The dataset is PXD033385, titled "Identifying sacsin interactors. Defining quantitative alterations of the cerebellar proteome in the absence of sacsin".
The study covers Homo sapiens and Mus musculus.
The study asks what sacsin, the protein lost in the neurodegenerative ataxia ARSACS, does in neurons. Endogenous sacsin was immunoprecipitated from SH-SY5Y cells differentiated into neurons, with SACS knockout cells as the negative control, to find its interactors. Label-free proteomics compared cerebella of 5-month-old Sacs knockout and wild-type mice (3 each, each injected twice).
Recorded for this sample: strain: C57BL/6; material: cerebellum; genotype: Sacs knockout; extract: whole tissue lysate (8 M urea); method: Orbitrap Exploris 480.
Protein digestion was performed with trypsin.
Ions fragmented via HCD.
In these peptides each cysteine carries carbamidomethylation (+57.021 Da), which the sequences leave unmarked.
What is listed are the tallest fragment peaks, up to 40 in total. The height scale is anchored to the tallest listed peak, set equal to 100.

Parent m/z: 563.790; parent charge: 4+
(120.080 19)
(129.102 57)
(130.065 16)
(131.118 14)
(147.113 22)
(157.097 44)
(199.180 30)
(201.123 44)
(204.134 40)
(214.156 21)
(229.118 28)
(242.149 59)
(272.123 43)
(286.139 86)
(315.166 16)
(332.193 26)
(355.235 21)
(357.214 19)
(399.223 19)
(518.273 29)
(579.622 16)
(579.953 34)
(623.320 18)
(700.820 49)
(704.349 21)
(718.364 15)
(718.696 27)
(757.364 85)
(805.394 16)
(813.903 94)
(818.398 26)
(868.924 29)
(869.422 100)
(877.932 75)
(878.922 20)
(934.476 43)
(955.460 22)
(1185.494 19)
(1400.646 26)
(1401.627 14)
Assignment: VGDIIQIISKDDHNWWQGK
Probability: 99%
Calculated mass: 2251.1386 Da; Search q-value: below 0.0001; Precursor neutral mass: 2251.131 Da; Order not shown by the fragments: S9-K10
Annotation: 147.113 = y1 | 204.134 = y2 | 332.193 = y3 | 518.273 = y4 | 704.349 = y5 | 818.398 = y6 | 955.460 = y7 | 1185.494 = y9 | 1400.646 = y11 | 700.820 = y11²⁺ | 757.364 = y12²⁺ | 813.903 = y13²⁺ | 877.932 = y14²⁺ | 934.476 = y15²⁺ | 623.320 = y15³⁺ | 718.364 = y18³⁺ | 157.097 = b2 | 272.123 = b3 | 315.166 = y3-NH3 | 805.394 = y13-NH3²⁺ | 868.924 = y14-H2O²⁺ | 869.422 = y14-NH3²⁺ | 129.102 = a2 | 201.123 = int. IS | 214.156 = int. IQ-CO | 229.118 = int. DI | 242.149 = int. IQ | 286.139 = int. GDI | 355.235 = int. IIQ | 399.223 = int. GDII | 718.696 = y18³⁺ 13C